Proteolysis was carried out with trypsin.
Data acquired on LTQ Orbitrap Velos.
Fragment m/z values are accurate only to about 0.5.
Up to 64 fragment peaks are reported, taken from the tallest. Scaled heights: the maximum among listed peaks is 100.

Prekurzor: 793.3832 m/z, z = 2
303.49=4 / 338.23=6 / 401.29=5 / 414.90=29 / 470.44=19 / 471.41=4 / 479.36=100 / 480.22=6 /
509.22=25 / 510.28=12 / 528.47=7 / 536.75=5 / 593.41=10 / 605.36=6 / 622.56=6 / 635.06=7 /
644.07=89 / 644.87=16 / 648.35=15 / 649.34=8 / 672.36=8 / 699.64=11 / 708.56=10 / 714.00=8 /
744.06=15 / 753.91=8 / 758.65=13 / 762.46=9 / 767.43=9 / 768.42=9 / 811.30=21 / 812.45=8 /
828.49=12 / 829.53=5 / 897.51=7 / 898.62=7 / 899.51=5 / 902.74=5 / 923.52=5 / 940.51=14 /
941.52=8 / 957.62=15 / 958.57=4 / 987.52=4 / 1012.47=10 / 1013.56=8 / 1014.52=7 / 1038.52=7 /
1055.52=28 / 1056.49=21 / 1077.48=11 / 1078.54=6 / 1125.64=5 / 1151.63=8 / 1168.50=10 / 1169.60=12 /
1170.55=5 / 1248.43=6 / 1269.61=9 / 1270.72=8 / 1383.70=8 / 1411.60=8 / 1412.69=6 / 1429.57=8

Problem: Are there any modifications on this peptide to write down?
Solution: None.

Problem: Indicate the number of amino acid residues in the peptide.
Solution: Residues: 13.

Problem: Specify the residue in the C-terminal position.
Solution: It is arginine (R).

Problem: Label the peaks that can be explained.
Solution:
* 338.23 = y2 +YR
* 509.22 = y4 +GN
* 828.49 = y6 +YR
* 414.90 = y6^2
* 957.62 = y7 +E
* 479.36 = y7^2
* 536.75 = y8^2 +D
* 593.41 = y9^2 +L
* 644.07 = y10^2 +T
* 708.56 = y11^2 +E
* 744.06 = y12^2 +A
* 401.29 = b4
* 758.65 = b7 +LDE
* 1077.48 = b9 +YR
* 1411.60 = b12 +GNY
* 648.35 = y5-NH3
* 940.51 = y7-NH3
* 470.44 = y7-H2O^2
* 1055.52 = y8-NH3
* 1168.50 = y9-NH3
* 1269.61 = y10-NH3
* 699.64 = y11-H2O^2
* 1383.70 = a12
* 649.34 = y5-NH3 iso1
* 829.53 = y6 iso1
* 941.52 = y7-NH3 iso1
* 958.57 = y7 iso1
* 1056.49 = y8-NH3 iso1
* 1078.54 = b9 iso1
* 1270.72 = y10-NH3 iso1
* 1412.69 = b12 iso1

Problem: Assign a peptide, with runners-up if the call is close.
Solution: VAETLDEYRGNYR - 99%